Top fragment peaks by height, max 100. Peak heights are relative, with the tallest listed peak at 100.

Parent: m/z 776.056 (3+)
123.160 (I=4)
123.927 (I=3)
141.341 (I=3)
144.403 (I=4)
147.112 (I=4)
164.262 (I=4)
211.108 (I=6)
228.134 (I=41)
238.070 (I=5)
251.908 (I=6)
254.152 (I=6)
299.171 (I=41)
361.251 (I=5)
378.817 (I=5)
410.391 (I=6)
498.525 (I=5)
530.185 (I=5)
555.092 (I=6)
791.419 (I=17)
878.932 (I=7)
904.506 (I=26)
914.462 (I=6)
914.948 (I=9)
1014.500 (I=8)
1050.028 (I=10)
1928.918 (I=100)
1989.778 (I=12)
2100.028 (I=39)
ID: INAVTAAC[Carbamidomethyl]EAASQILSVDETIK, carrying a sodium ion in place of a proton (+21.982 Da) at an undetermined site (confidence 0.40)
Neutral mass: 2325.146 Da
Fragment ions:
147.112 y1
211.108 b2-NH3
228.134 b2
299.171 b3
361.251 y3
791.419 y7
878.932 y16 2+
904.506 y8
1014.500 y19 2+
1050.028 y20 2+
1928.918 y18

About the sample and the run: Species in the dataset: Spodoptera frugiperda and Trichoplusia ni. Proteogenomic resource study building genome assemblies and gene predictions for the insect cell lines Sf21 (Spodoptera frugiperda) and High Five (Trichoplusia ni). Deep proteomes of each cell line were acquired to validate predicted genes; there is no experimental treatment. The sample: strain: High Five; material: cells; extract: tryptic peptides, high pH reversed-phase prefractionated; method: MaxQuant Andromeda peak list, HCD FTMS. Proteolytic enzyme: trypsin. Charge deconvolution was applied to those fragments whose charge was readable.